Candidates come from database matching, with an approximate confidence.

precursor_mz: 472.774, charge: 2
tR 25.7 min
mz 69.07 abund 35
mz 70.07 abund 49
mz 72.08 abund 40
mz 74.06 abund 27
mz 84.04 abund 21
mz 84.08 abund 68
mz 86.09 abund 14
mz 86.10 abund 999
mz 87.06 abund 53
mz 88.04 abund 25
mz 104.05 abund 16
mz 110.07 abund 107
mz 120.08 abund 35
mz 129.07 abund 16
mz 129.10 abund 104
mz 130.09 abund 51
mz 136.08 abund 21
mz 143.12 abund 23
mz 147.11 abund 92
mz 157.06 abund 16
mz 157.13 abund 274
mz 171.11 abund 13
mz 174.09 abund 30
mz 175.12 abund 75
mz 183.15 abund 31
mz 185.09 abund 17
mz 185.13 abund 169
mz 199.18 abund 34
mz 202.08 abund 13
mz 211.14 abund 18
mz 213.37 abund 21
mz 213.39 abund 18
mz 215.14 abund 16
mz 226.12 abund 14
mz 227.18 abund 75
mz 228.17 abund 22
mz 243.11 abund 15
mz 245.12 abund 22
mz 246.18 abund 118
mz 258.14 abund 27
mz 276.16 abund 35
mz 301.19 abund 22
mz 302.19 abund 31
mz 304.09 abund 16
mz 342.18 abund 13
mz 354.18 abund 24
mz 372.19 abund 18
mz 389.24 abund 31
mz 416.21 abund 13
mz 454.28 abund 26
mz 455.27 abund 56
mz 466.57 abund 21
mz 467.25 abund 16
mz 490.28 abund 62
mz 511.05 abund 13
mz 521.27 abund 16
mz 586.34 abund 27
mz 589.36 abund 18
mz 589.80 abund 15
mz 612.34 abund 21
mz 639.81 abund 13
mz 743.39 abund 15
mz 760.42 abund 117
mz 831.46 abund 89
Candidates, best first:
#1 IAGNVTLEK (99%)
Chemical formula: C41H73N11O14; Calculated monoisotopic mass: 943.5338 Da; Bond coverage: 7 of 8; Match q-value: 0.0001; Precursor neutral mass: 943.533 Da; Order not fixed by the main ion series: G3-N4
Assignments:
72.08 V immonium
74.06 T immonium
84.04 E-H2O immonium
84.08 K-NH3 immonium
86.10 L/I immonium
87.06 N immonium
129.07 internal AG
129.10 y1-H2O
130.09 y1-NH3
147.11 y1
157.13 a2
185.13 b2
215.14 internal TL
243.11 internal AGN
258.14 y2-H2O
276.16 y2
342.18 internal AGNV
389.24 y3
455.27 b5
490.28 y4
589.36 y5
743.39 y7-NH3
760.42 y7
831.46 y8

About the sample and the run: In terms of species, the sample is from Maribacter sp. MAR_2009_72. Experimental condition: strain: MAR_2009_72 (DSM 29384); material: cells; medium: HaHa_100V with 0.3 g/L casamino acids; treatment: galactose; dose: 2 g/L; time: harvest at OD600 0.25. For digestion, trypsin was used. Instrument = Q Exactive HF; fragmentation = HCD.